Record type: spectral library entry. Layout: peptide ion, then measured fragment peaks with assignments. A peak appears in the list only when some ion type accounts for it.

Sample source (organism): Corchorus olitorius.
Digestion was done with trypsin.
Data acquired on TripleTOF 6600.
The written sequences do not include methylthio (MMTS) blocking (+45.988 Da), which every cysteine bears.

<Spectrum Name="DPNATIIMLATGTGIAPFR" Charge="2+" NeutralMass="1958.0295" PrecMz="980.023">
<mass_to_charge>175.121 212.102 213.080 309.122 327.123 398.155 402.203 419.244 473.251 481.202 594.302 643.351 660.394 818.443 919.508 990.536 1103.620 1217.653 1234.669 1235.690 1347.740 1460.821 1561.839</mass_to_charge>
<ab>172 459 287 287 600 537 179 230 287 804 344 115 172 118 115 517 230 115 581 115 1000 287 344</ab>
<label>"y1" "internal PN" "b2" "b3-H2O" "b3" "b4" "y3-NH3" "y3" "y4-NH3" "b5-H2O" "b6-H2O" "y6-NH3" "y6" "y8" "y9" "y10" "y11" "y12-NH3" "y12" "y12 isotope" "y13" "y14" "y15"</label>
</Spectrum>
Certainty: 99%